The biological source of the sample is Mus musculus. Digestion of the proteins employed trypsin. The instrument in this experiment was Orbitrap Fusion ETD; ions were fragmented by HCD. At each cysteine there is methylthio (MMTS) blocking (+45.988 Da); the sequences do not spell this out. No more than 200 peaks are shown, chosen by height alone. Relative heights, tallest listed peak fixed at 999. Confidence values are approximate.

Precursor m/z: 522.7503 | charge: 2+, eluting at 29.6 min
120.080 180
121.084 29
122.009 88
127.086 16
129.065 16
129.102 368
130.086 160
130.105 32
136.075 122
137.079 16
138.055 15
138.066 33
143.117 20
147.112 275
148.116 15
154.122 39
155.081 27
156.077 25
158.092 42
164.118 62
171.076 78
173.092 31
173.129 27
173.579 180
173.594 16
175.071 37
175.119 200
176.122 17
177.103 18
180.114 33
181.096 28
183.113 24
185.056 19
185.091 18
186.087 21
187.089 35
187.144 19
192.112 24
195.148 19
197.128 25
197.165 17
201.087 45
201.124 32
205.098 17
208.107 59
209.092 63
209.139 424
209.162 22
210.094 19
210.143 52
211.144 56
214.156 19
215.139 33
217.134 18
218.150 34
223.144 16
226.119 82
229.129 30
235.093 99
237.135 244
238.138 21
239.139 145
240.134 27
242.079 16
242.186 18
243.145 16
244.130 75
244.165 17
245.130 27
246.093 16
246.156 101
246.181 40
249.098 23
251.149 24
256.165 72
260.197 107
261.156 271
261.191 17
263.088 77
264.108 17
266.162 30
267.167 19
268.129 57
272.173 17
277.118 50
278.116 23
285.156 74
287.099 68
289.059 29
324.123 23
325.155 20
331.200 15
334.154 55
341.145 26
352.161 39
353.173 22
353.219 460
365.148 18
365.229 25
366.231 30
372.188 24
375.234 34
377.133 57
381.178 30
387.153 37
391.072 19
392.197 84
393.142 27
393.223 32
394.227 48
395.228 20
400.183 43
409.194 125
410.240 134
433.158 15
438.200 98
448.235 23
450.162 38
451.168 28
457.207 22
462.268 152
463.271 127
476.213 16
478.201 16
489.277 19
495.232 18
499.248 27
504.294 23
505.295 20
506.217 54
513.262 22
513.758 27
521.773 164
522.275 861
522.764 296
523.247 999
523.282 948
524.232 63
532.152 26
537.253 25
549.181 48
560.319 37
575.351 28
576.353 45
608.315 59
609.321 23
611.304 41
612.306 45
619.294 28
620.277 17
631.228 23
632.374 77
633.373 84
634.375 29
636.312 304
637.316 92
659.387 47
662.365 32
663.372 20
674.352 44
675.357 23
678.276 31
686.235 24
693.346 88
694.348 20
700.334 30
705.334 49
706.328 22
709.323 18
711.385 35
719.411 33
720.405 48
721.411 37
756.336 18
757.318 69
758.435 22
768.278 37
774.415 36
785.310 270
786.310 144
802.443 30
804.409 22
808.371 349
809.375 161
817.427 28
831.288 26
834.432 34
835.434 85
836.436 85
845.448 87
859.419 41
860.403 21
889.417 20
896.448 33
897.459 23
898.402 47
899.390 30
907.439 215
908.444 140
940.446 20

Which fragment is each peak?
129.102	y1-H2O
130.086	y1-NH3
130.105	y1-H2O M+1
147.112	y1
148.116	y1 M+1
205.098	b4++
209.139	a2
210.143	a2 M+1
237.135	b2
238.138	b2 M+1
242.186	y2-H2O
260.197	y2
285.156	internal GNL
287.099	internal DGN
334.154	b3-H2O
352.161	b3
377.133	internal NLC
400.183	internal DGNL
409.194	y3
608.315	a6
609.321	a6 M+1
619.294	b6-NH3
636.312	b6
637.316	b6 M+1
693.346	y6
694.348	y6 M+1
757.318	a7
768.278	b7-NH3
785.310	b7
786.310	b7 M+1
808.371	y7
809.375	y7 M+1
889.417	y8-H2O
898.402	b8
907.439	y8
908.444	y8 M+1

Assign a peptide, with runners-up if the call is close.
HVDGNLCIK (very strong, 99%)

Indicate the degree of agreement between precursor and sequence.
The error is -3.0 ppm, given a calculated m/z of 522.7519.

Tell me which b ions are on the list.
b2, b3, b4, b6, b7 and b8.

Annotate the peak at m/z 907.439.
Peak m/z 907.439 -> y8: the last 8 residues (VDGNLCIK), charge 1+.

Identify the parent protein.
Signal recognition particle 9 kDa protein (Srp9, P49962), residues 33 to 41.